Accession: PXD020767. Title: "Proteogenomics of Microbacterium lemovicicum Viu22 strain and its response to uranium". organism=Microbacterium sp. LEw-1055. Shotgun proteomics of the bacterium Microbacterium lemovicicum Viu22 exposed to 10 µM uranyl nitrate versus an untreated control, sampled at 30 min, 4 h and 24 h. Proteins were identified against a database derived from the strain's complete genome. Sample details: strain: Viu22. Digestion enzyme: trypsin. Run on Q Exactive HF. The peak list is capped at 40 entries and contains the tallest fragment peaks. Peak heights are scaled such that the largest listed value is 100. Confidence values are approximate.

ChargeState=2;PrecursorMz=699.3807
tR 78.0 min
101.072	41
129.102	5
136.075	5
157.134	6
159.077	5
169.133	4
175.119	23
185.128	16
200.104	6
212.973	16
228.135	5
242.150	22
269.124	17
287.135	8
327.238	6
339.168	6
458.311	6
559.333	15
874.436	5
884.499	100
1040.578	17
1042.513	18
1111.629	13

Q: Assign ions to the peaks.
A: 101.072 (imm(Q)), 159.077 (b2), 175.119 (y1), 200.104 (internal-QA), 228.135 (internal-AGV), 269.124 (b3-H2O), 287.135 (b3), 559.333 (y4), 884.499 (y7), 1040.578 (y9), 1111.629 (y10)

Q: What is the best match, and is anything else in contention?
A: ASQAGVPVEVWVR, 99%

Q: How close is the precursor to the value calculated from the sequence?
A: Theory gives m/z 699.3804; the error is then +0.4 ppm.

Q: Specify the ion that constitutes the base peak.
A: Identity of m/z 884.499: y7 - the last 7 residues (PVEVWVR), charge 1+.